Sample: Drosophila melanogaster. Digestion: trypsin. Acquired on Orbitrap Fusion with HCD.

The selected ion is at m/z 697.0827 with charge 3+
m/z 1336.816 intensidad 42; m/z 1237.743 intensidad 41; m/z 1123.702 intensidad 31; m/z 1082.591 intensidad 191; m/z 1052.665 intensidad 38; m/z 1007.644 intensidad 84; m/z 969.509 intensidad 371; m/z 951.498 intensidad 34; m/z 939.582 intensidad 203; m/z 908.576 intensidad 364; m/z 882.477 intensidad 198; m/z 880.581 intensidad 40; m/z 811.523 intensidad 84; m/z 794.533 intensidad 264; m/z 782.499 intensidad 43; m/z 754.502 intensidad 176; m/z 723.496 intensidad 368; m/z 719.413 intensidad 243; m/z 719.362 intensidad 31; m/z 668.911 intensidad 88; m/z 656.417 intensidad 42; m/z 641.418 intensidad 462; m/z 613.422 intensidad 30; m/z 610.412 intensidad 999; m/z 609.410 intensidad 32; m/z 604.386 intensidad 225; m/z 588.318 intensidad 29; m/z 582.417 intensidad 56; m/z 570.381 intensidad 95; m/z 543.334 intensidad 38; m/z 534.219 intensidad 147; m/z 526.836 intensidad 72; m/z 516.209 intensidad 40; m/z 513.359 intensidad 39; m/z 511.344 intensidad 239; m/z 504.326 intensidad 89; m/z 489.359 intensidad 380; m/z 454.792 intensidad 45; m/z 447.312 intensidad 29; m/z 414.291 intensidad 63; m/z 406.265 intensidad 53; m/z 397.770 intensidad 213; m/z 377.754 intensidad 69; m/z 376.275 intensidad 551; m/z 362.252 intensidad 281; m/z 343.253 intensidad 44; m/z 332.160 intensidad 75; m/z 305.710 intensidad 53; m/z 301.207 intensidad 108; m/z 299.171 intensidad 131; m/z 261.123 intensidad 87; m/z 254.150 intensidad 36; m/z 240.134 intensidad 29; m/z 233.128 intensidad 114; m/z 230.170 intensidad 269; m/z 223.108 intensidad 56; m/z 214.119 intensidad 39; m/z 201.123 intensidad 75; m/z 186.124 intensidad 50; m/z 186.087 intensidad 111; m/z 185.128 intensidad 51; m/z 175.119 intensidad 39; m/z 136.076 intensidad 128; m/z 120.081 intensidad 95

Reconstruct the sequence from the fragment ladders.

Precursor at m/z 697.0827 and 3+, hence neutral mass 2088.226 Da.

y series (read from the C-terminus; start 19.018, water plus a proton):
y1 376.275: +357.257 = K(+229.16)
y2 489.359: +113.084 = L/I
y3 604.386: +115.027 = D
y4 719.413: +115.027 = D
y5 882.477: +163.064 = Y
y6 969.509: +87.032 = S
y7 1082.591: +113.082 = L/I
From the last y ion up to MH+: 1006.64 = an unread stretch

b series read N-terminus first; origin at a proton (1.007):
b1 301.207: +300.200 = A with the terminal +229.16
b3 511.344: +210.137 = a gap consistent with L/I + P
b4 610.412: +99.068 = V
b5 723.496: +113.084 = L/I
b6 794.533: +71.037 = A
b7 908.576: +114.043 = N
b8 1007.644: +99.068 = V

Reading, N- to C-terminus: [TMT6plex]-A[210.137]VLANVLSYDDLK[TMT6plex] (unresolved stretches are given as masses). Read L as L or I.

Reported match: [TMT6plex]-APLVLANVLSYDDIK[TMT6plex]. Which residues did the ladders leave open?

The gap of 210.137 is PL, calculated 210.137.
Total: 2088.224 Da calculated, 2088.226 Da from the precursor.

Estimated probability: 0.99
Annotation:
  376.28 y(1)
  489.36 y(2)
  604.39 y(3)
  719.41 y(4)
  882.48 y(5)
  969.51 y(6)
  1082.59 y(7)
  301.21 b(1)
  511.34 b(3)
  610.41 b(4)
  723.50 b(5)
  794.53 b(6)
  908.58 b(7)
  1007.64 b(8)
  951.50 y(6)-H2O
  582.42 a(4)
  880.58 a(7)
  185.13 int LA
  186.09 int AN
  186.12 int NV-CO
  201.12 int LS
  214.12 int NV
  299.17 int LAN
  136.08 imm(Y)
  230.17 intact tag